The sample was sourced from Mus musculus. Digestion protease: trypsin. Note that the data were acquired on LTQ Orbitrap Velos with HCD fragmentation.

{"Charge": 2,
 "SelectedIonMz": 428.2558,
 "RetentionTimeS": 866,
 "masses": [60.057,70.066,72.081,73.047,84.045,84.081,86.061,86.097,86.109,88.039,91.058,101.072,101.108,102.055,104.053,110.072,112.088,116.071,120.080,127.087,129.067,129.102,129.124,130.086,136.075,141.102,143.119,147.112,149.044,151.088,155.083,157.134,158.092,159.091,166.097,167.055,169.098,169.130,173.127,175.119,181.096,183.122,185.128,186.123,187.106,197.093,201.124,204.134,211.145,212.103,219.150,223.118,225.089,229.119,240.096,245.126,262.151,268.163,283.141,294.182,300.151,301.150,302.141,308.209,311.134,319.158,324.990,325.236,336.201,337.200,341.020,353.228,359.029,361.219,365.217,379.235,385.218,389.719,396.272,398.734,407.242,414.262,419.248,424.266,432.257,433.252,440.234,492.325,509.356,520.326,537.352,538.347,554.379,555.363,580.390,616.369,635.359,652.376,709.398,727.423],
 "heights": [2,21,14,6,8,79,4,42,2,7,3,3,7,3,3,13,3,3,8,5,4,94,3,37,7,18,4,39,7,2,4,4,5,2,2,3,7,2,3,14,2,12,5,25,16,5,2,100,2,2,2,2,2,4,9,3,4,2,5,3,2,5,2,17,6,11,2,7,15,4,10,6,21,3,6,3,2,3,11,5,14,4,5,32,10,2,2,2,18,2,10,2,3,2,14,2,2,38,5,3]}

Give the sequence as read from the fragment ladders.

Precursor m/z 428.2558 at 2+ works out to 854.497 Da neutral mass.

From the C-terminus, the y series, with water plus one proton (19.018) as its origin:
y1 147.112: +128.094 = K
y2 204.134: +57.022 = G
y3 319.158: +115.024 = D
y ion 616.369: +297.211 = a stretch that the mass alone does not identify
Subtracting the last y ion from MH+: 239.14 = a stretch that the mass alone does not identify

Starting from a proton (1.007), the b series reads from the N-terminus:
b1 183.122: +182.115 = R with the terminal +26.02
b3 353.228: +170.106 = a gap that may be A + V, or G + L/I (this step gives no order)
b4 424.266: +71.038 = A
b5 537.352: +113.086 = L/I
b6 652.376: +115.024 = D
b7 709.398: +57.022 = G
From the last b ion up to MH+ less water: 128.10 = K

From b 183.122, y 616.369 and the neutral mass: 57.02 = G
From b 353.228, y 616.369 and the neutral mass: 113.09 = L/I

Sequence matched: [Delta:H(2)C(2)]-RGIALDGK (theoretical mass 854.497 Da). Note that the steps do not separate L from I.

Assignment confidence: 0.90
Assignments: {"y_2": 204.134, "y_1-H2O": 129.102, "Imm-K-NH3": 84.081, "Imm-L/I": 86.097, "y_1": 147.112, "b_6": 652.376, "y_1-NH3": 130.086, "b_4": 424.266, "y_2-H2O": 186.123, "a_5": 509.356, "y_2-NH3": 187.106, "b_3-NH3": 336.201, "b_4-NH3": 407.242, "b_1": 183.122, "y_3": 319.158, "a_4": 396.272, "b_5": 537.352, "Imm-D": 88.039, "Imm-K": 101.108, "a_3": 325.236, "b_3": 353.228, "y_3-H2O": 301.150, "b_7": 709.398, "precursor-H2O++": 419.248, "y_7++": 337.200, "Imm-R-NH3": 112.088, "y_6": 616.369, "b_5-NH3": 520.326, "b_2-NH3": 223.118}